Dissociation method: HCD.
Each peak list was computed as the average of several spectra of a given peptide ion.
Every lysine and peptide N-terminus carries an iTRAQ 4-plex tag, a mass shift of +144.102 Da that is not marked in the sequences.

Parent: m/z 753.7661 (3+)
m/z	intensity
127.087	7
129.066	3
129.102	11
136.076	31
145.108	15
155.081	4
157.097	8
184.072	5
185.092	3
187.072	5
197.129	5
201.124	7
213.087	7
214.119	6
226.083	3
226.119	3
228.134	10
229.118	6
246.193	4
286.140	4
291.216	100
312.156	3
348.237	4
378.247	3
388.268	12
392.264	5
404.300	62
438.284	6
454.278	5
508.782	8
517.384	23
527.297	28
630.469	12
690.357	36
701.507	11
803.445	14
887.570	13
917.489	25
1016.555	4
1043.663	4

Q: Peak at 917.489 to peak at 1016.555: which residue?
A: The separation is 99.066, consistent with valine (V) at residue mass 99.068.

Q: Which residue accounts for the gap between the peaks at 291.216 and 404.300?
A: The gap is 113.084, which matches leucine or isoleucine (L/I), residue mass 113.084.

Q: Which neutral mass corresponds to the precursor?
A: 2258.276 Da, obtained as 3 × (m/z − 1.00728).

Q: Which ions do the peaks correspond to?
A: 129.066 -> int(AG) | 129.102 -> int(GV-CO) | 136.076 -> immonium Y | 145.108 -> tag ion | 157.097 -> int(GV) | 185.092 -> int(PD-CO) | 187.072 -> int(GE) | 201.124 -> int(VE-CO) | 213.087 -> int(PD) | 214.119 -> int(NV) | 228.134 -> int(LN) | 229.118 -> int(VE) | 286.140 -> int(VGE) | 291.216 -> y1 | 404.300 -> y2 | 517.384 -> y3 | 527.297 -> b4 | 630.469 -> y4 | 690.357 -> b5 | 701.507 -> y5 | 803.445 -> b6 | 887.570 -> y7 | 917.489 -> b7 | 1016.555 -> b8 | 1043.663 -> y9

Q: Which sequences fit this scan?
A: VAPDYLNVEAGVGEALILK
Reliability: 0.99

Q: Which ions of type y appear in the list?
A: y1, y2, y3, y4, y5, y7 and y9.

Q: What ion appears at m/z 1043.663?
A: The ion observed at m/z 1043.663 is y9. It represents the last 9 residues (GVGEALILK), charge 1+.

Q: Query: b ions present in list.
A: b4, b5, b6, b7 and b8.